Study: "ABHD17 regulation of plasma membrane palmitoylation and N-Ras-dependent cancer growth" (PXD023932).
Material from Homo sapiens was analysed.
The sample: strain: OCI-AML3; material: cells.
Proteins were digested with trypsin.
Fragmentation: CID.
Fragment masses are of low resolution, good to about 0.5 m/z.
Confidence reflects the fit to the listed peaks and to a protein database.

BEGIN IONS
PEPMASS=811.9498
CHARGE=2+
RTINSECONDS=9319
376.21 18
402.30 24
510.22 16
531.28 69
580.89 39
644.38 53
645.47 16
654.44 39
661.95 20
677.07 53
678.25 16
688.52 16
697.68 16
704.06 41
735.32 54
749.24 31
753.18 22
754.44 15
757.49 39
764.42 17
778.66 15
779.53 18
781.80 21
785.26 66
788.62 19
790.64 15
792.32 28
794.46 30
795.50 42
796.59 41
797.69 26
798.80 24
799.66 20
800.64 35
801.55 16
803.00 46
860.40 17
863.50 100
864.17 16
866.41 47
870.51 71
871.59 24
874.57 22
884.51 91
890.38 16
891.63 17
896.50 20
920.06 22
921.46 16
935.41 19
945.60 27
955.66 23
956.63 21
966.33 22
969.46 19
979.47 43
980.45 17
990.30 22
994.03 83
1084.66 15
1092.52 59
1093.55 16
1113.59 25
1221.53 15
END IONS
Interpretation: (tmt)-MMWAWLQAK(tmt) (prob. 50%); or another sequence or form (prob. 50%)
Neutral mass: 1621.885 Da
Ion assignments:
376.21: y1
688.52: y4
749.24: b4
803.00: p-H2O++
874.57: y5
935.41: b5
945.60: y6